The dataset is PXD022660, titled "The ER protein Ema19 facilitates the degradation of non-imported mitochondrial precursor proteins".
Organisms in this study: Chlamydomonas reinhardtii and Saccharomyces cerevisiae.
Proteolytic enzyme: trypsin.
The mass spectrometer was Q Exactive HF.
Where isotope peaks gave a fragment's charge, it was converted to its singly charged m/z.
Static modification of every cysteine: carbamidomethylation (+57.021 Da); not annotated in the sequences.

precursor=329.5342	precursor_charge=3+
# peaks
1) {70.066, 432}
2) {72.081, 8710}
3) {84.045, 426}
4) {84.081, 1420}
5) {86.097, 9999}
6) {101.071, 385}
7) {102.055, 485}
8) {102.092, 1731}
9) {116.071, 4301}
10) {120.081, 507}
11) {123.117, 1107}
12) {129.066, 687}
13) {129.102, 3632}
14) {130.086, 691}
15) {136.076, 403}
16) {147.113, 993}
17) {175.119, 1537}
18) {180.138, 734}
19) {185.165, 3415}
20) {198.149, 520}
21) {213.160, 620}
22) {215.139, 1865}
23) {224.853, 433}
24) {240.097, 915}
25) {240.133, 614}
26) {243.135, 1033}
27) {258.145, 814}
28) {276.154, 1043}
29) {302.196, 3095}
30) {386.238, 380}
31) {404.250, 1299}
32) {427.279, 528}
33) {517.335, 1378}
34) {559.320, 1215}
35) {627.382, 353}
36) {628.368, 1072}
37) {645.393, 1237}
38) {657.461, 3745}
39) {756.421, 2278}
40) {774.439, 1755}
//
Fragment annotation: {"y1 +K": 147.113, "y2 +E": 276.154, "y3 +K": 404.250, "y4 +L": 517.335, "y5 +Q": 645.393, "y6 +E": 774.439, "b2 +VI": 213.160, "y1-H2O": 129.102, "y1-NH3": 130.086, "y2-H2O": 258.145, "y3-H2O": 386.238, "y5-H2O": 627.382, "y5-NH3": 628.368, "y6-H2O": 756.421, "a2": 185.165, "internal-IE-CO": 215.139, "internal-IE": 243.135, "imm V": 72.081, "imm E-H2O": 84.045, "imm K-NH3": 84.081, "imm L/I": 86.097, "imm Q": 101.071, "imm E": 102.055}
Sequence: VIEQLKEK
Confidence: secure
Calculated monoisotopic mass: 985.5808 Da | Intensity explained: 67% | Bonds covered: 6 of 7 | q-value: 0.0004 | Source protein: Valine--tRNA ligase, mitochondrial (VAS1, P07806) | Location: 486-493 | Neutral mass: 985.581 Da | Order taken from the database: V1-I2